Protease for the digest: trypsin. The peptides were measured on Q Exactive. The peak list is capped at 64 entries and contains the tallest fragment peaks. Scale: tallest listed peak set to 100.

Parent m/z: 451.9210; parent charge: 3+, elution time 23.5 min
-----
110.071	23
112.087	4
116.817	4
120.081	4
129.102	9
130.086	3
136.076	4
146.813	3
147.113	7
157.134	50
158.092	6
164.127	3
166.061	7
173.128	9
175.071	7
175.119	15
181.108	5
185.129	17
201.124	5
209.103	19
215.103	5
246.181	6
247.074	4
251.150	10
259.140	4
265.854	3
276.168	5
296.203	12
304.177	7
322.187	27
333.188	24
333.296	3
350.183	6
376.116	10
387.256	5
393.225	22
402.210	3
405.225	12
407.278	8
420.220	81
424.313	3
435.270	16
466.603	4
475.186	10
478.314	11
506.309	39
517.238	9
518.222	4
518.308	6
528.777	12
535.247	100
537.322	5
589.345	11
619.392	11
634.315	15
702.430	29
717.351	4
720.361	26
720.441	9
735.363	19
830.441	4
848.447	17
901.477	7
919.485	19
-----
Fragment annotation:
m/z 175.119: y1
m/z 276.168: y2
m/z 333.188: y3
m/z 420.220: y4
m/z 535.247: y5
m/z 634.315: y6
m/z 735.363: y7
m/z 848.447: y8
m/z 919.485: y9
m/z 528.777: y10++
m/z 185.129: b2
m/z 435.270: b4
m/z 506.309: b5
m/z 619.392: b6
m/z 720.441: b7
m/z 158.092: y1-NH3
m/z 259.140: y2-NH3
m/z 402.210: y4-H2O
m/z 517.238: y5-H2O
m/z 518.222: y5-NH3
m/z 717.351: y7-H2O
m/z 830.441: y8-H2O
m/z 901.477: y9-H2O
m/z 702.430: b7-H2O
m/z 157.134: a2
m/z 407.278: a4
m/z 478.314: a5
m/z 173.128: internal TV-CO
m/z 181.108: internal HA-CO
m/z 201.124: internal TV
m/z 209.103: internal HA
m/z 215.103: internal VD
m/z 251.150: internal IH
m/z 322.187: internal AIH
m/z 393.225: internal AIHA
m/z 110.071: Imm-H
m/z 112.087: Imm-R-NH3
Possible peptides:
- IAIHALTVDSGTR | secure, 99%
Formula: C58H100N18O19; Calculated monoisotopic mass: 1352.7412 Da; Matched intensity: 78%; Cleavages seen: 11 of 12; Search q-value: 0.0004